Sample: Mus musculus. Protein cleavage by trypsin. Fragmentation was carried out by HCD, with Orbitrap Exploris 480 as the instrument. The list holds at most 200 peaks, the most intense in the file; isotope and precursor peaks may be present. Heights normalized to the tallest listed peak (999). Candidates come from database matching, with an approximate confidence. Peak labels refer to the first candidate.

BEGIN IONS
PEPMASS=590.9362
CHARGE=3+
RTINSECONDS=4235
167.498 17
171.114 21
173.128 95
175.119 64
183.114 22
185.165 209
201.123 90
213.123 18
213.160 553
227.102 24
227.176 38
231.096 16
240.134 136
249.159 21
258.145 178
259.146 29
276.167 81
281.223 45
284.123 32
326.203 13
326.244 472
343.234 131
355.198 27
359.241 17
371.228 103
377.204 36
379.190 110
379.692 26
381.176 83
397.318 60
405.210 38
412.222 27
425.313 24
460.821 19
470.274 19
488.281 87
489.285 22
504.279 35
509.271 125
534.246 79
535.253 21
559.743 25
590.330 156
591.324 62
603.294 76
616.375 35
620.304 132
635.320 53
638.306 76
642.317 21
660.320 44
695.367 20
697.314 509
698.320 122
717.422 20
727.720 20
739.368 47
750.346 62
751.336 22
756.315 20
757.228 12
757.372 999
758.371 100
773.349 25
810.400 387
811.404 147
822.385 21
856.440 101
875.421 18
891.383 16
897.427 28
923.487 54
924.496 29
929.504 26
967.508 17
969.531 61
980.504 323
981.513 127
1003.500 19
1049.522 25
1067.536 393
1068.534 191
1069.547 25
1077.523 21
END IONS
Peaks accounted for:
y1 175.119
y4 504.279
y5 635.320
y6 750.346
b6 773.349
b6-NH3 756.315
b9-H2O²⁺ 559.743
Possible peptides:
1. QERETETFDMESLR [strong]
PTMs: none
Monoisotopic mass: 1769.7890 Da
Source protein: Serine/threonine-protein kinase TAO3 (Taok3, Q8BYC6)
Position in protein: 868-881
Taxon: Mus musculus
Measured neutral mass: 1769.787 Da
Residues the ladder does not order: Q1-E6, T7-F8, E11-L13
Looks chimeric with: ISGLIYEETR, 2+, precursor 590.81. Ions: b2 201.123, b3 258.145, y2 276.167, b4 371.228, y3 405.210, y5 697.314, y6 810.400, y7 923.487, y8 980.504, y9 1067.536